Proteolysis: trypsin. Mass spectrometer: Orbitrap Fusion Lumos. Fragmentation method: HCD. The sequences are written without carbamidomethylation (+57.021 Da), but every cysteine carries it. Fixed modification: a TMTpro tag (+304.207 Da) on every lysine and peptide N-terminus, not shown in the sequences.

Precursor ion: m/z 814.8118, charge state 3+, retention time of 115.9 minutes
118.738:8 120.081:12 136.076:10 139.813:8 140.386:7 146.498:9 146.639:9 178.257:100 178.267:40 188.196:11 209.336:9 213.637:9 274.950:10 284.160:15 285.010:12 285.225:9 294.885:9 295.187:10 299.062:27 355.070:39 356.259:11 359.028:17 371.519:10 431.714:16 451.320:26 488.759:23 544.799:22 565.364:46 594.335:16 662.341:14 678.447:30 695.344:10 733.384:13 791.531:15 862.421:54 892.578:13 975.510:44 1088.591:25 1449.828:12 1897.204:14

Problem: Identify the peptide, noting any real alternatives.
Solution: NGADAELLVYTVTLINK
Probability: 0.99

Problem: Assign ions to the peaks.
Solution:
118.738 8 unassigned
120.081 12 unassigned
136.076 10 immonium Y
139.813 8 unassigned
140.386 7 unassigned
146.498 9 unassigned
146.639 9 unassigned
178.257 100 unassigned
178.267 40 unassigned
188.196 11 unassigned
209.336 9 unassigned
213.637 9 unassigned
274.950 10 unassigned
284.160 15 unassigned
285.010 12 unassigned
285.225 9 unassigned
294.885 9 unassigned
295.187 10 unassigned
299.062 27 unassigned
355.070 39 unassigned
356.259 11 unassigned
359.028 17 unassigned
371.519 10 unassigned
431.714 16 unassigned
451.320 26 y1+
488.759 23 unassigned
544.799 22 unassigned
565.364 46 y2+
594.335 16 unassigned
662.341 14 b4+
678.447 30 y3+
695.344 10 unassigned
733.384 13 b5+
791.531 15 y4+
862.421 54 b6+
892.578 13 y5+
975.510 44 b7+
1088.591 25 b8+
1449.828 12 unassigned
1897.204 14 unassigned

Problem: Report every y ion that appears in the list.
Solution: y1, y2, y3, y4 and y5.

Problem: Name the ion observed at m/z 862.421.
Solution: The ion b6+ gives the peak at m/z 862.421; it corresponds to the first 6 residues (NGADAE), charge 1+.

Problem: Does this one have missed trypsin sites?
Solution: None were missed.

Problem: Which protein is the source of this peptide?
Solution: FH1/FH2 domain-containing protein 1 (Fhod1, Q6P9Q4), residues 267 to 283.